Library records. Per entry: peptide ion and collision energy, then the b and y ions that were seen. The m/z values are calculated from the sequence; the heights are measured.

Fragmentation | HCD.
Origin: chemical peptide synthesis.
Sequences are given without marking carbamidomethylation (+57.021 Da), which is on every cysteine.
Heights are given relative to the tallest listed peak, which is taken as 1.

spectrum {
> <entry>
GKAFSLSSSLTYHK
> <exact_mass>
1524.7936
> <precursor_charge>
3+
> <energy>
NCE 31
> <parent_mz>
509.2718
# Product m/z	height	annotation
147.1128	0.45	y1
186.1237	0.56	b2
246.1343	0.04	b5(2+)
257.1608	0.16	b3
274.6450	0.09	y4(2+)
284.1717	0.64	y2
302.6763	0.04	b6(2+)
331.1870	0.14	y5(2+)
346.1923	0.08	b7(2+)
374.7030	0.20	y6(2+)
404.2292	0.12	b4
418.2191	0.25	y7(2+)
433.2243	0.03	b9(2+)
447.2350	0.36	y3
461.7351	0.23	y8(2+)
491.2613	0.50	b5
518.2771	0.17	y9(2+)
540.2902	0.04	b11(2+)
548.2827	1.00	y4
561.7931	0.14	y10(2+)
604.3453	0.29	b6
635.3273	0.18	y11(2+)
661.3668	0.46	y5
670.8459	0.25	y12(2+)
690.3513	0.09	b13(2+)
691.3774	0.16	b7
748.3988	0.50	y6
778.4094	0.06	b8
835.4308	0.52	y7
865.4414	0.13	b9
922.4629	0.54	y8
1035.5470	0.11	y9
1122.5790	0.14	y10
}

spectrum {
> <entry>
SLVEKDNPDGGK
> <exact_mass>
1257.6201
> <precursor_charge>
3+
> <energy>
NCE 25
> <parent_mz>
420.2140
# Product m/z	height	annotation
131.0815	0.01	y3(2+)
147.1128	0.03	y1
201.1234	0.23	b2
237.1214	0.04	y5(2+)
261.1557	0.08	y3
300.1918	0.01	b3
376.1827	0.02	y4
415.7038	0.14	y8(2+)
473.2354	0.06	y5
480.2251	0.17	y9(2+)
529.7593	1.00	y10(2+)
556.7646	0.01	b11(2+)
586.3013	0.04	y11(2+)
587.2784	0.04	y6
702.3053	0.07	y7
786.3992	0.01	b7
830.4003	0.07	y8
959.4429	0.02	y9
}

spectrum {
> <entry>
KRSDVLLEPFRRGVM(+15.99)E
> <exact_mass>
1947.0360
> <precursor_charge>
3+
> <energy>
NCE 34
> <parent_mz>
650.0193
# Product m/z	height	annotation
148.0604	0.57	y1
244.1348	0.06	b4(2+)
285.2033	0.15	b2
293.6690	0.03	b5(2+)
295.0958	0.13	y2
350.2110	0.23	b6(2+)
372.2354	0.04	b3
382.1976	0.02	y6(2+)
406.7531	0.15	b7(2+)
471.2744	0.16	b8(2+)
487.2623	0.53	b4
504.2582	1.00	y8(2+)
519.8007	0.02	b9(2+)
568.7795	0.03	y9(2+)
586.3307	0.74	b5
625.3215	0.05	y10(2+)
671.3855	0.11	b11(2+)
699.4148	0.87	b6
731.3978	0.19	y12(2+)
763.3879	0.03	y6
812.4988	0.19	b7
832.4272	0.14	y14(2+)
910.4564	0.03	y7
910.4778	0.03	y15(2+)
941.5414	0.53	b8
}

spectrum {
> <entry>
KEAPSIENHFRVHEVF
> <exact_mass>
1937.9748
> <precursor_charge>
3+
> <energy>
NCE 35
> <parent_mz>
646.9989
# Product m/z	height	annotation
166.0863	1.00	y1
257.1370	0.03	b5(2+)
258.1448	0.26	b2
265.1547	0.29	y2
329.1819	0.46	b3
467.2507	0.02	y7(2+)
503.7513	0.07	b9(2+)
513.2667	0.10	b5
531.2562	0.20	y4
535.7802	0.06	y8(2+)
592.8016	0.08	y9(2+)
626.3508	0.11	b6
630.3246	0.07	y5
655.3360	0.15	b11(2+)
657.3229	0.06	y10(2+)
704.8702	0.08	b12(2+)
713.8649	0.08	y11(2+)
755.3934	0.08	b7
757.3810	0.14	y12(2+)
773.3997	0.24	b13(2+)
786.4257	0.24	y6
805.9073	0.55	y13(2+)
837.9210	0.25	b14(2+)
841.4259	0.24	y14(2+)
869.4363	0.08	b8
887.4552	0.02	b15(2+)
905.9472	0.09	y15(2+)
933.4941	0.33	y7
1070.5530	0.16	y8
1184.5959	0.14	y9
1313.6385	0.09	y10
}

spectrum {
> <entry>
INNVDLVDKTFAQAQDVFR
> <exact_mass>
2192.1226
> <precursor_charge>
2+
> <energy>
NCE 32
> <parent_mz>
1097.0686
# Product m/z	height	annotation
175.1190	0.19	y1
228.1343	0.49	b2
322.1874	0.13	y2
342.1772	0.71	b3
421.2558	0.50	y3
441.2456	0.19	b4
536.2827	0.16	y4
556.2725	0.41	b5
655.8462	0.07	y11(2+)
664.3413	0.15	y5
669.3566	0.21	b6
713.3597	0.06	y12(2+)
735.3784	0.33	y6
762.8939	0.05	y13(2+)
768.4250	0.15	b7
819.4359	0.15	y14(2+)
863.4370	0.26	y7
876.9494	0.09	y15(2+)
883.4520	0.08	b8
926.4836	0.07	y16(2+)
934.4741	0.50	y8
936.4785	0.03	b17(2+)
983.5051	0.20	y17(2+)
1011.5469	0.03	b9
1040.5265	0.19	y18(2+)
1081.5425	0.62	y9
1112.5946	0.13	b10
1182.5902	0.84	y10
1259.6631	0.03	b11
1310.6852	0.66	y11
1330.7002	0.03	b12
1425.7122	1.00	y12
1524.7805	0.52	y13
1637.8646	0.23	y14
1752.8915	0.38	y15
}

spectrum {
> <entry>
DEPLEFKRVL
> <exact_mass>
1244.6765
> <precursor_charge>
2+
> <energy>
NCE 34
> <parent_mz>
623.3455
# Product m/z	height	annotation
132.1019	0.01	y1
231.1703	0.01	y2
245.0768	0.15	b2
331.7210	0.01	y5(2+)
342.1296	0.08	b3
396.2423	0.03	y6(2+)
452.7844	0.11	y7(2+)
455.2137	0.02	b4
501.3108	1.00	y8(2+)
508.2640	0.02	b8(2+)
515.3664	0.10	y4
557.7982	0.01	b9(2+)
565.8320	0.03	y9(2+)
584.2562	0.01	b5
662.4348	0.27	y5
731.3246	0.01	b6
791.4774	0.40	y6
904.5615	0.18	y7
1001.6143	0.25	y8
1015.5208	0.01	b8
}

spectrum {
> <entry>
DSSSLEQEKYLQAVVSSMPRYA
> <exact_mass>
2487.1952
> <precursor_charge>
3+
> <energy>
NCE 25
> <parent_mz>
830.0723
# Product m/z	height	annotation
253.1183	0.04	y2
377.1303	0.04	b4
490.2144	0.06	b5
506.2722	0.76	y4
584.2618	0.04	b10(2+)
619.2570	0.09	b6
637.3126	0.30	y5
640.8039	0.07	b11(2+)
704.8332	0.25	b12(2+)
724.3447	0.48	y6
740.3517	0.94	b13(2+)
789.8859	0.37	b14(2+)
811.3767	1.00	y7
839.4202	0.12	b15(2+)
876.3582	0.05	b8
910.4451	0.90	y8
935.4800	0.04	y16(2+)
1009.5135	0.22	y9
1080.5507	0.15	y10
1167.5165	0.09	b10
1280.6005	0.05	b11
}